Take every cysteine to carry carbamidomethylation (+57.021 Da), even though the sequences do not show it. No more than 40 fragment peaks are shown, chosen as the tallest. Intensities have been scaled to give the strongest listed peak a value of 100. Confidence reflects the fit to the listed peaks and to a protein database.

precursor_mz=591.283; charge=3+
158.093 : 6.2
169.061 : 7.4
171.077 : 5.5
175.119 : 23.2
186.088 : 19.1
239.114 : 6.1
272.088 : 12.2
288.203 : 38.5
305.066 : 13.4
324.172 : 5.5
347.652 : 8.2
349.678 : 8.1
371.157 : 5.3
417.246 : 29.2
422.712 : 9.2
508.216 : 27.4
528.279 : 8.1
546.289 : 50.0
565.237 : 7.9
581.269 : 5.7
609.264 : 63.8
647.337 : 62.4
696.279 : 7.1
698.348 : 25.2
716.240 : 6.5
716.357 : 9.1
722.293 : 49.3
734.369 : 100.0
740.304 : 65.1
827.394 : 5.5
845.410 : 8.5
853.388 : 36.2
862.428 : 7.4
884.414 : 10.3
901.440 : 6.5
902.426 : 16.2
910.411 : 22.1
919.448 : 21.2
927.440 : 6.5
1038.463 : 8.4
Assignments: {"y1 +R": 175.119, "y2 +I": 288.203, "y3 +E": 417.246, "y4 +E": 546.289, "y5 +T": 647.337, "y5(2+)": 324.172, "y6 +S": 734.369, "y7 +Q": 862.428, "y8 +G": 919.448, "b2 +[Formyl]-NE": 272.088, "b3 +V": 371.157, "b4 +H": 508.216, "b5 +T": 609.264, "b6 +M": 740.304, "b7 +L": 853.388, "b8 +G": 910.411, "b9 +Q": 1038.463, "y1-NH3": 158.093, "y4-H2O": 528.279, "y6-H2O": 716.357, "y7-H2O(2+)": 422.712, "y8-H2O": 901.440, "y8-NH3": 902.426, "b6-H2O": 722.293, "a5": 581.269, "int. GQ": 186.088, "int. HT": 239.114}
Best hit: [Formyl]-NEVHTMLGQSTEEIR - 90%
Elemental formula: C72H118N22O28S
Theoretical neutral mass: 1770.8207 Da
Bonds covered: 13 of 14
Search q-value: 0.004
From protein: Apolipoprotein E (Apoe, P08226)
Position in protein: 130-144
Measured neutral mass: 1770.827 Da

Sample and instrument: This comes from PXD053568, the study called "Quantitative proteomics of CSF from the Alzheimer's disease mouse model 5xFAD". The sample is from Mus musculus. Sample conditions: material: cerebrospinal fluid. Digestion of the proteins employed trypsin. Fragment spectra were generated by HCD and measured on Q Exactive HF.